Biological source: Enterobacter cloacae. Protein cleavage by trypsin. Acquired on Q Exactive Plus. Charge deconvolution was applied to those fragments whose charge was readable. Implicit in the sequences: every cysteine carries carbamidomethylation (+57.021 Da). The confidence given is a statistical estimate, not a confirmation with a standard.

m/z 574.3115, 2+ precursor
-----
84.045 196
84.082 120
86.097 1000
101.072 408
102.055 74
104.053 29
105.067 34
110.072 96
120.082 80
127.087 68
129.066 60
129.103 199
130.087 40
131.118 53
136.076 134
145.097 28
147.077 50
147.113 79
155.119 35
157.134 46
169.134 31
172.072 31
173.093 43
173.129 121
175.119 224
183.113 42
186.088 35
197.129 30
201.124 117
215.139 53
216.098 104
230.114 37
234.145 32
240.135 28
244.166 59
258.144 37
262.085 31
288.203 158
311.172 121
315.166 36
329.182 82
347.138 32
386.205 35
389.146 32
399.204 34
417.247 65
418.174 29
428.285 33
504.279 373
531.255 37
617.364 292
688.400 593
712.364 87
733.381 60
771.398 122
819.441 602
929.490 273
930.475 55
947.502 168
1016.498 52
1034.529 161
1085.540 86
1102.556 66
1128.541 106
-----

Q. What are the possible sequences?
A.
1. LSQMAISELR | 0.99

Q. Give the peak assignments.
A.
ion	m/z
y1	175.119
y2	288.203
y3	417.247
y4	504.279
y5	617.364
y6	688.400
y7	819.441
y8	947.502
y9	1034.529
b2	201.124
b3	329.182
b5	531.255
y8-H2O	929.490
y8-NH3	930.475
b2-H2O	183.113
b3-H2O	311.172
a2	173.129
SQ internal	216.098
SQM internal	347.138
SQMA internal	418.174
immonium E-H2O	84.045
immonium L/I	86.097
immonium Q	101.072
immonium E	102.055
immonium M	104.053

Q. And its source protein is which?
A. NH(3)-dependent NAD(+) synthetase (nadE, A0A7H8ULC2), residues 59 to 68.

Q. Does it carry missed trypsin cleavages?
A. No missed sites.

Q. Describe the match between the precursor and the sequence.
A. Theoretical m/z = 574.3106, thus error = +1.5 ppm.

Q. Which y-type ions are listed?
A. y1, y2, y3, y4, y5, y6, y7, y8 and y9.